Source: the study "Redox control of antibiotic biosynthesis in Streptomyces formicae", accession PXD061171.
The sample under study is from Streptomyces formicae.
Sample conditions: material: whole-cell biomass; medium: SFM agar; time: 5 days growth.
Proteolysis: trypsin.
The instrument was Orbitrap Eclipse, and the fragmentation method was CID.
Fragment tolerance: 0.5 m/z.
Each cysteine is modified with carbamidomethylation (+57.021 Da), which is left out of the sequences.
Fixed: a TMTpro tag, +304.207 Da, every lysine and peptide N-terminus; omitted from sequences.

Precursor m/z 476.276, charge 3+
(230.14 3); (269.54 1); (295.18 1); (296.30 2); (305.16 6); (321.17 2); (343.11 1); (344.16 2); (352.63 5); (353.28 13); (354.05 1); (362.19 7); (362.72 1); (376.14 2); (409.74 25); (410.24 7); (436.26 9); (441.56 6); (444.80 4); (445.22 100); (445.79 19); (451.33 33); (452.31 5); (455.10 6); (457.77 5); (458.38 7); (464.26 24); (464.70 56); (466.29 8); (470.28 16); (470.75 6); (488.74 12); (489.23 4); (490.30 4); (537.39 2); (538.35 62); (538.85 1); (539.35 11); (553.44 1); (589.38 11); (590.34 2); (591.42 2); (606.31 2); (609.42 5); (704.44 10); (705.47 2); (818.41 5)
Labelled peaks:
y3²⁺	305.16
y4²⁺	362.19
b5²⁺	409.74
b6-H2O²⁺	436.26
b6²⁺	445.22
y1	451.33
y1 M+1	452.31
precursor-H2O³⁺	470.28
b7²⁺	488.74
y2	538.35
b3	589.38
b3 M+1	590.34
y3	609.42
b4	704.44
b5	818.41
Call: ANVDNASK
Estimated confidence: 99%
Other possibilities: none
Modifications: only the fixed ones | Formula: C48[13C]14H105N13[15N]4O20 | Monoisotopic mass: 1425.8073 Da | Share of listed intensity explained: 59% | From protein: Phosphate-binding protein (KY5_3809, A0A291QBG6) | Species: Streptomyces formicae | Observed mass: 1425.806 Da | Order taken from the database: A1-V3